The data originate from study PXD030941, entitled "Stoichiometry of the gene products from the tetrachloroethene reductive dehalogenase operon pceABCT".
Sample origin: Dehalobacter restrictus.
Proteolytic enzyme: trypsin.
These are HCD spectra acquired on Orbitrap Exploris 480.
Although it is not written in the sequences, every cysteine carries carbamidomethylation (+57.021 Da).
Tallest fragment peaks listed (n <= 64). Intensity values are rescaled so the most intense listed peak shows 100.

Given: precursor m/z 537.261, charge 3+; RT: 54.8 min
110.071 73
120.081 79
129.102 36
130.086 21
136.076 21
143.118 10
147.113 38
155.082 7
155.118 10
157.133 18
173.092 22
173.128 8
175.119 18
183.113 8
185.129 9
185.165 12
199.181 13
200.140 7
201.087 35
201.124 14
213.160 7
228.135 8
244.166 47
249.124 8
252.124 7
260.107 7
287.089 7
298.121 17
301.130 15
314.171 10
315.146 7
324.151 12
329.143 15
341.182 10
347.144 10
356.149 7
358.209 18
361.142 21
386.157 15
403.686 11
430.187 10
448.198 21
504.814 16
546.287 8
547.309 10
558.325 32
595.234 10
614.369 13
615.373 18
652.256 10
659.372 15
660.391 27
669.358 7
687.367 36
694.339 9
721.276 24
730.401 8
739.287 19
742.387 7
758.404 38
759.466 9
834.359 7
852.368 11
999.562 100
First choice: HYFM[Oxidation]GSLAESLNPK
Certainty: almost certain
Close rivals: none
Modifications: oxidation on M4; Chemical formula: C72H108N18O22S; Theoretical neutral mass: 1608.7606 Da; Cleavages seen: 11 of 13; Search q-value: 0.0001; Species: Dehalobacter restrictus
Matched peaks: 110.071 = imm H | 120.081 = imm F | 129.102 = y1-H2O | 130.086 = y1-NH3 | 136.076 = imm Y | 147.113 = y1 | 157.133 = int. LA-CO | 173.092 = int. AE-CO | 173.128 = int. SL-CO | 183.113 = int. SL-H2O | 185.129 = int. LA | 200.140 = int. LN-CO | 201.087 = int. AE | 201.124 = int. SL | 228.135 = int. LN | 244.166 = y2 | 298.121 = b4++ | 301.130 = b2 | 314.171 = int. LAE | 341.182 = y3-NH3 | 358.209 = y3 | 361.142 = b6-H2O++ | 430.187 = b3-H2O | 448.198 = b3 | 558.325 = y5 | 595.234 = b4 | 652.256 = b5 | 669.358 = y6-H2O | 687.367 = y6 | 721.276 = b6-H2O | 739.287 = b6 | 758.404 = y7 | 834.359 = b7-H2O | 852.368 = b7